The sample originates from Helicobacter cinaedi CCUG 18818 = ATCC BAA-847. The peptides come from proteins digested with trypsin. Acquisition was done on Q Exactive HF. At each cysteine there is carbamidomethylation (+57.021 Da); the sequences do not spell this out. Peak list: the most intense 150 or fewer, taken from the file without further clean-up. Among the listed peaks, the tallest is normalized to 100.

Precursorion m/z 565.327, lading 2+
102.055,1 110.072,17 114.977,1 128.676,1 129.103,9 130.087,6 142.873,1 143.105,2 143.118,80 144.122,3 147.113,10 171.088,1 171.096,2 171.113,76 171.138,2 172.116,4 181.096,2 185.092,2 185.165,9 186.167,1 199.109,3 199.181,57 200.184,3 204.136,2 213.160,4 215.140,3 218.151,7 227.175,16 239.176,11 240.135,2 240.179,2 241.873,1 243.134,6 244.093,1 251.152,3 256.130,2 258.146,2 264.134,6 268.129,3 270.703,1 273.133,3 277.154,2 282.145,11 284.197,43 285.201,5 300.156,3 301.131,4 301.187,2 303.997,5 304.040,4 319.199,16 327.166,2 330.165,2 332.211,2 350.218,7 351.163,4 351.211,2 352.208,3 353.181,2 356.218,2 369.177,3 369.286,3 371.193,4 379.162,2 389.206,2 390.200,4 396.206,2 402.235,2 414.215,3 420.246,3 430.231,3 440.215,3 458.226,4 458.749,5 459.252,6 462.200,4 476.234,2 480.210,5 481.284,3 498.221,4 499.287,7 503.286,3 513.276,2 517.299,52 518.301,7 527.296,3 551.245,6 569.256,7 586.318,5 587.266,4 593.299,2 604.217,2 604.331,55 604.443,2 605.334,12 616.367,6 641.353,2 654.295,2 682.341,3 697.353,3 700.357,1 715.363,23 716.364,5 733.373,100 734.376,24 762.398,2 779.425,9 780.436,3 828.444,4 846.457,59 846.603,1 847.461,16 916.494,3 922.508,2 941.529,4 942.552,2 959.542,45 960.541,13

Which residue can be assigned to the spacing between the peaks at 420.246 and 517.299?
Here the gap is 97.053, a match for proline (P) with its residue mass of 97.053.

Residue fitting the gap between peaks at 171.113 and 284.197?
That is a gap of 113.084, so it matches leucine or isoleucine (L/I) (residue mass 113.084).

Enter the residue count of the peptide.
Length: 11 residues.

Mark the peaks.
imm(E) 102.055 | y1-H2O 129.103 | y1-NH3 130.087 | a2 143.118 | a2+i 144.122 | y1 147.113 | b2 171.113 | b2+i 172.116 | internal PT-H2O 181.096 | internal SP 185.092 | internal VL-CO 185.165 | internal VL-CO+i 186.167 | internal PT 199.109 | internal LI-CO 199.181 | internal LI-CO+i 200.184 | internal VL 213.160 | internal IE-CO 215.140 | y2 218.151 | internal LI 227.175 | internal IE 243.134 | internal PTT-H2O 282.145 | b3 284.197 | b3+i 285.201 | internal PTT 300.156 | y3-H2O 301.187 | y3 319.199 | internal IES 330.165 | internal LIE 356.218 | internal PTTA 371.193 | y4-H2O 402.235 | y4 420.246 | y5-H2O 499.287 | y5 517.299 | y5+i 518.301 | y6-H2O 586.318 | y6 604.331 | y6+i 605.334 | y7-H2O 715.363 | y7-H2O+i 716.364 | y7 733.373 | y7+i 734.376 | y8-H2O 828.444 | y8 846.457 | y8+i 847.461 | y9-H2O 941.529 | y9 959.542 | y9+i 960.541

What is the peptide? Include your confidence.
AVLIESPTTAK
Confidence in the match: 99%
Alternatives: none close

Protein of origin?
Isocitrate dehydrogenase [NADP] (HCBAA847_2314, A0AAI8MQD2), residues 184 to 194; number of other genes with the same peptide: 1.

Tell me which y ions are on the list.
y1, y2, y3, y4, y5, y6, y7, y8 and y9.

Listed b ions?
b2 and b3.

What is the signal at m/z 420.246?
Peak at m/z 420.246, assigned y4: the last 4 residues (TTAK), charge 1+.